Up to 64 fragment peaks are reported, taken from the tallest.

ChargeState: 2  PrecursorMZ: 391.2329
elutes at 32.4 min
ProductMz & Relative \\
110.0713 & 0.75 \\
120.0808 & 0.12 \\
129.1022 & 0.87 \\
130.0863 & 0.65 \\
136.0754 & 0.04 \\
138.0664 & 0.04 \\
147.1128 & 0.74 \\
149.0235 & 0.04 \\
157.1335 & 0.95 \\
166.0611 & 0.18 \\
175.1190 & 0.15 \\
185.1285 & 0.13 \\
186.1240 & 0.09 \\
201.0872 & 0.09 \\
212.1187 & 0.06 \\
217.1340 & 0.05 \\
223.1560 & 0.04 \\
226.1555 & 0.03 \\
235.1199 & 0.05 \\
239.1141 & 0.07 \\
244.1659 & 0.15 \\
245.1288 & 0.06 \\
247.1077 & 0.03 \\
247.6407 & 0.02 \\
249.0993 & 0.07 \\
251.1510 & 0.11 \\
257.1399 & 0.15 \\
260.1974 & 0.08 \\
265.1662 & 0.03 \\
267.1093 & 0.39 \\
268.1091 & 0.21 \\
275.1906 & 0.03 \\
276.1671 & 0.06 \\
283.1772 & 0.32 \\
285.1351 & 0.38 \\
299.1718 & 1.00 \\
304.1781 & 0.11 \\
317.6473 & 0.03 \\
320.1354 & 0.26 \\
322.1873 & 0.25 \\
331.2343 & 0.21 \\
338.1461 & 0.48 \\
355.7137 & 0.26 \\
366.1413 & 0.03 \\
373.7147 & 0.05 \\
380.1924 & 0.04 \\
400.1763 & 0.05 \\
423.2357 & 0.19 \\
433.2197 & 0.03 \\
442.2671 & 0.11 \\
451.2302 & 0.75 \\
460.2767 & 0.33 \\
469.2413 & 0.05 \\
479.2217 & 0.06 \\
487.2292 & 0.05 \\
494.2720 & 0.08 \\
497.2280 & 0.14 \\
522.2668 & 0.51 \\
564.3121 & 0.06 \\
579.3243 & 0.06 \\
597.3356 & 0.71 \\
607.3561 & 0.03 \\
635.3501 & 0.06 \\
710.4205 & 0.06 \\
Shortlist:
1. ALHEAIK: 99%
Mods: none; Calculated mass: 780.4494 Da; Backbone bonds with an ion: 6 of 6; Order not fixed by the main ion series: none
Peaks accounted for:
299.1718	y5^2
157.1335	a2
129.1022	y1-H2O
110.0713	H immonium
451.2302	b4
147.1128	y1
597.3356	y5
130.0863	y1-NH3
522.2668	b5
338.1461	int HEA
267.1093	int HE
460.2767	y4
355.7137	y6^2
320.1354	int HEA-H2O
322.1873	b3
331.2343	y3
423.2357	a4
185.1285	b2
251.1510	int LH
304.1781	b3-H2O
442.2671	y4-H2O
201.0872	int EA
260.1974	y2
494.2720	a5
249.0993	int HE-H2O
239.1141	int HE-CO
710.4205	y6
635.3501	b6
579.3243	y5-H2O
380.1924	int LHE
223.1560	int LH-CO
433.2197	b4-H2O
607.3561	a6

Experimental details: Proteins were cut into peptides with trypsin. MS/MS on Orbitrap Exploris 480, fragmentation by HCD.